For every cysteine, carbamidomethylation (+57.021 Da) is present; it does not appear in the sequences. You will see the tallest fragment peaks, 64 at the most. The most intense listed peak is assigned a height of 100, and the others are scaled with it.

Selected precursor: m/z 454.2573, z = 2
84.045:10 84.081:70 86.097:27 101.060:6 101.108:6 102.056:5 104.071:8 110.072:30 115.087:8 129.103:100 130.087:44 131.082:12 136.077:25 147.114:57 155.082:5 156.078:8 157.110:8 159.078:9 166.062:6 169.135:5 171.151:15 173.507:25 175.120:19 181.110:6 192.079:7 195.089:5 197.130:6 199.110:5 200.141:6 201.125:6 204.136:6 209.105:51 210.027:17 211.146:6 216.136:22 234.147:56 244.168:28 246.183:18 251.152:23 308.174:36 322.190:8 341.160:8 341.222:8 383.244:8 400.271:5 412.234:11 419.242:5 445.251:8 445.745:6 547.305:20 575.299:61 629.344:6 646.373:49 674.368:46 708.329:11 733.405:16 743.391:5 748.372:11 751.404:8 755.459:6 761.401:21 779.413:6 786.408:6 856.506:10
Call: RPASYVSK
ID confidence: 99%
Modifications: none; Monoisotopic mass: 906.4923 Da; Intensity explained: 57%; Protein: Multifunctional protein URA2 (URA2, P07259); Precursor neutral mass: 906.500 Da; Order taken from the database: P2-S4
Peak annotations:
84.045 10 n/a
84.081 70 immonium K-NH3
86.097 27 n/a
101.060 6 n/a
101.108 6 immonium K
102.056 5 n/a
104.071 8 n/a
110.072 30 n/a
115.087 8 n/a
129.103 100 y1-H2O
130.087 44 y1-NH3
131.082 12 n/a
136.077 25 immonium Y
147.114 57 y1
155.082 5 n/a
156.078 8 n/a
157.110 8 n/a
159.078 9 n/a
166.062 6 n/a
169.135 5 n/a
171.151 15 n/a
173.507 25 n/a
175.120 19 n/a
181.110 6 n/a
192.079 7 n/a
195.089 5 n/a
197.130 6 n/a
199.110 5 n/a
200.141 6 n/a
201.125 6 n/a
204.136 6 n/a
209.105 51 n/a
210.027 17 n/a
211.146 6 n/a
216.136 22 y2-H2O
234.147 56 y2
244.168 28 n/a
246.183 18 n/a
251.152 23 n/a
308.174 36 b3-NH3
322.190 8 n/a
341.160 8 n/a
341.222 8 n/a
383.244 8 n/a
400.271 5 n/a
412.234 11 b4
419.242 5 n/a
445.251 8 precursor-H2O++
445.745 6 precursor-NH3++
547.305 20 a5
575.299 61 b5
629.344 6 n/a
646.373 49 a6
674.368 46 b6
708.329 11 n/a
733.405 16 a7
743.391 5 b7-H2O
748.372 11 n/a
751.404 8 y7
755.459 6 n/a
761.401 21 b7
779.413 6 n/a
786.408 6 n/a
856.506 10 n/a

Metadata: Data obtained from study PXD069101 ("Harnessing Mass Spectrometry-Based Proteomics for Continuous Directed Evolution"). Taxon: Saccharomyces cerevisiae. Yeast OrthoRep populations carrying the Arabidopsis methionine synthases AtMS1 or AtMS2 were continuously evolved under rising selenomethionine in methionine-free medium. Label-free untargeted proteomics compared evolved with unevolved (starter) populations of each enzyme to assess target enzyme abundance and host methionine metabolic adaptation. The sample: method: nano C18 LC, Orbitrap Fusion DDA, label-free. Digestion was done with trypsin. The fragmentation method was HCD.